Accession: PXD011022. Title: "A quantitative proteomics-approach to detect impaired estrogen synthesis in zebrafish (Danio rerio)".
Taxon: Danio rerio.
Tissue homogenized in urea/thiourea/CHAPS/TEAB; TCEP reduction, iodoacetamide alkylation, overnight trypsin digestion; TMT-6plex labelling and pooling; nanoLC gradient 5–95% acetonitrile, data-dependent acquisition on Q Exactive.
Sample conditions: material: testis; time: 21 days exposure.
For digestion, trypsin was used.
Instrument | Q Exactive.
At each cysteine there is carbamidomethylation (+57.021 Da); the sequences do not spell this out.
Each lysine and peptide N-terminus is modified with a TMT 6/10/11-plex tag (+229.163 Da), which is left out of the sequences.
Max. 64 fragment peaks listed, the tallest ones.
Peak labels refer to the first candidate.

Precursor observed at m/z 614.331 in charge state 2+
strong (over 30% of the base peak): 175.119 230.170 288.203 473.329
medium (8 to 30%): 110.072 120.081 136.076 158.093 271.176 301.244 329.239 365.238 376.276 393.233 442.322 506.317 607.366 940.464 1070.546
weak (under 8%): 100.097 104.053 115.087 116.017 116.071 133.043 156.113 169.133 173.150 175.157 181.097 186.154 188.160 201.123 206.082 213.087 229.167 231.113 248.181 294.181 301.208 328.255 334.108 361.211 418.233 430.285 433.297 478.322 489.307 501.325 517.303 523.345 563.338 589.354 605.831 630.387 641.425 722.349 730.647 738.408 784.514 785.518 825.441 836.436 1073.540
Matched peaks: 104.05 imm. M; 136.08 imm. Y; 158.09 y(1)-17; 175.12 y(1); 230.17 intact tag; 271.18 y(2)-17; 288.20 y(2); 334.11 internal MSD; 365.24 a(1); 393.23 b(1); 478.32 a(2); 506.32 b(2); 589.35 b(3)-18; 607.37 b(3); 722.35 y(6); 738.41 b(4); 825.44 b(5); 940.46 b(6)
Best hit: YLTMSDLR [very strong, 99%]
Monoisotopic mass: 1226.6532 Da | Taxon: Danio rerio | Observed mass: 1226.647 Da